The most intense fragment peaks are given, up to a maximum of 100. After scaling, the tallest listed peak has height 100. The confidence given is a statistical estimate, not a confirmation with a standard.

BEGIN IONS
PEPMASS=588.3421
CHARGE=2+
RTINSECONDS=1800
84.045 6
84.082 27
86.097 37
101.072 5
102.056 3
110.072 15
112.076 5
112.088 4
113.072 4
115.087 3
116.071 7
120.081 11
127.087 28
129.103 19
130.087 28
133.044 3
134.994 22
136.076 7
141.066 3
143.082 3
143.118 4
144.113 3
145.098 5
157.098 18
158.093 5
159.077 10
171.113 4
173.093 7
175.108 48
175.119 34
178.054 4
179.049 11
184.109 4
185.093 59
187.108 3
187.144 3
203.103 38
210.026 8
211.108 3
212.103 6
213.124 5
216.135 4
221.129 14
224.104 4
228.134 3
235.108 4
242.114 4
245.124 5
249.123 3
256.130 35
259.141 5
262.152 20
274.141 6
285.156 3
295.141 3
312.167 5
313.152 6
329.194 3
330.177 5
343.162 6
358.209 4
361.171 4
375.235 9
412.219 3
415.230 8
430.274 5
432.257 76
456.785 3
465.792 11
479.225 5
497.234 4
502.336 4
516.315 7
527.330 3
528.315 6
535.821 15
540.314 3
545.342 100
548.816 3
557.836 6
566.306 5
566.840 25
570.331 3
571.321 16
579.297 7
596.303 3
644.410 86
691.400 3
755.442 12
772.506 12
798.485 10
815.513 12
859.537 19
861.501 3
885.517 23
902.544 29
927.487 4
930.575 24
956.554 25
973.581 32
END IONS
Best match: TTASK(+43.01)VLGLSR
Confidence: probable
Not ruled out: -
Modifications: carbamylation on K5; Formula: C49H90N16O17; Theoretical neutral mass: 1174.6670 Da; Error: +2.3 ppm; Explained intensity: 60%; Bond coverage: 9 of 10; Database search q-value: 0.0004; Protein match: Acetoacetate metabolism regulatory protein AtoC (atoC, A0A0S4KYF2); Protein's organism: Candidatus Nitrospira; Precursor neutral mass: 1174.670 Da
Fragment annotation: 86.097 = imm(L/I), 112.088 = imm(R-NH3), 141.066 = int. AS-H2O, 143.118 = int. LG-CO, 145.098 = int. TA-CO, 158.093 = y_1-NH3, 159.077 = int. AS, 171.113 = int. LG, 173.093 = int. TA, 175.108 = a_2, 175.119 = y_1, 185.093 = b_2-H2O, 203.103 = b_2, 245.124 = y_2-NH3, 256.130 = b_3-H2O, 259.141 = int. SK(+43.01), 262.152 = y_2, 274.141 = b_3, 312.167 = int. ASK(+43.01)-H2O, 330.177 = int. ASK(+43.01), 343.162 = b_4-H2O, 358.209 = y_3-NH3, 361.171 = b_4, 375.235 = y_3, 415.230 = y_4-NH3, 432.257 = y_4, 527.330 = y_5-H2O, 528.315 = y_5-NH3, 545.342 = y_5, 644.410 = y_6, 798.485 = y_7-NH3, 815.513 = y_7, 885.517 = y_8-NH3, 902.544 = y_8, 956.554 = y_9-NH3, 973.581 = y_9

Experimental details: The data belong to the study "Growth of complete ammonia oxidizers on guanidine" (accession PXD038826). Biological source: Candidatus Nitrospira inopinata. Proteolytic enzyme: trypsin. Instrument: Q Exactive HF; fragmentation: HCD.